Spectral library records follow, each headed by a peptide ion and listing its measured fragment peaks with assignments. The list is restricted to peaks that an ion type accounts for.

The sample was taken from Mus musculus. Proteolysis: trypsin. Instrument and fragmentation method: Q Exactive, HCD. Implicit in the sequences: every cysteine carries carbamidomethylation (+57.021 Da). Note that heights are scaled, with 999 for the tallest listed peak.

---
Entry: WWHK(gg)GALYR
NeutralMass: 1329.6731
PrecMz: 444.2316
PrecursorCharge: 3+
msms:
  110.071: 301  # imm(H)
  136.075: 97  # imm(Y)
  159.091: 999  # imm(W)
  175.119: 384  # y1
  321.156: 46  # y2-NH3
  338.182: 230  # y2
  345.171: 46  # a2
  411.234: 86  # y6 2+
  438.554: 47  # precursor-NH3 3+
  479.764: 382  # y7 2+
  510.224: 101  # b3
  522.304: 187  # y4
  564.289: 358  # y8-NH3 2+
  572.803: 290  # y8 2+
  579.323: 814  # y5
  821.459: 308  # y6
Confidence: 0.99

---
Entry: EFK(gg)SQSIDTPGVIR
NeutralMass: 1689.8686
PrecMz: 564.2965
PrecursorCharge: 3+
msms:
  120.081: 116  # imm(F)
  155.081: 25  # internal PG
  173.128: 113  # internal SI-CO
  175.119: 182  # y1
  189.087: 57  # internal DT-CO
  201.123: 51  # internal SI
  216.097: 95  # internal SQ
  217.082: 106  # internal DT
  229.118: 51  # internal ID
  249.124: 148  # a2
  254.149: 67  # internal PGV
  271.176: 549  # y5 2+
  288.203: 65  # y2
  316.152: 46  # internal SID
  321.699: 29  # y6 2+
  370.206: 55  # y7-H2O 2+
  444.291: 253  # y4
  458.235: 29  # internal K(gg)SQ
  501.244: 160  # b3-H2O
  519.255: 69  # b3
  524.316: 54  # y5-NH3
  541.345: 999  # y5
  545.264: 50  # internal K(gg)SQS
  588.279: 64  # b4-H2O
  642.394: 396  # y6
  739.410: 192  # y7-H2O
  757.419: 759  # y7
  803.368: 112  # b6-H2O
  821.377: 59  # b6
  852.493: 28  # y8-H2O
  870.503: 76  # y8
  939.525: 31  # y9-H2O
  957.533: 84  # y9
Confidence: 0.99